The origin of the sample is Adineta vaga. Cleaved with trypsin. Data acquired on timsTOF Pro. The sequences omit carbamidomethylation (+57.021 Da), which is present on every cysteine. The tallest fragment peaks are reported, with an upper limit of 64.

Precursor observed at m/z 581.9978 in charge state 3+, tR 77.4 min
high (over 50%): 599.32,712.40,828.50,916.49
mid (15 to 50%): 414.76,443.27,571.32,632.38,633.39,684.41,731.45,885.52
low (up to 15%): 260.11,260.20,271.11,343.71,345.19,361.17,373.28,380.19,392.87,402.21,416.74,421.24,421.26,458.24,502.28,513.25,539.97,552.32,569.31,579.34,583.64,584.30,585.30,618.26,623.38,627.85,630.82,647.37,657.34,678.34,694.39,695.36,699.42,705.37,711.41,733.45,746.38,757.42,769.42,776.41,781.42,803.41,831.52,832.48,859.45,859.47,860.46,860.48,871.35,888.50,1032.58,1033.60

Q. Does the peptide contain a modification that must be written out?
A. None to report.

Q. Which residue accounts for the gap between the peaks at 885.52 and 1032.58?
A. Gap 147.06: phenylalanine (F), residue mass 147.07.

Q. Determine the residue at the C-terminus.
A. Lysine, i.e. K.

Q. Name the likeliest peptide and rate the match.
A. IAREEIFGPVMQILK (prob. 99%)

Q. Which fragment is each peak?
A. 260.11 = int(MQ), 373.28 = y3, 414.76 = y7++, 443.27 = y8++, 569.31 = int(PVMQI), 571.32 = a5, 599.32 = b5, 632.38 = y5, 684.41 = a6, 694.39 = b6-H2O, 712.40 = b6, 731.45 = y6, 828.50 = y7, 859.47 = b7, 860.48 = b7 isotope, 885.52 = y8, 888.50 = a8, 916.49 = b8, 1032.58 = y9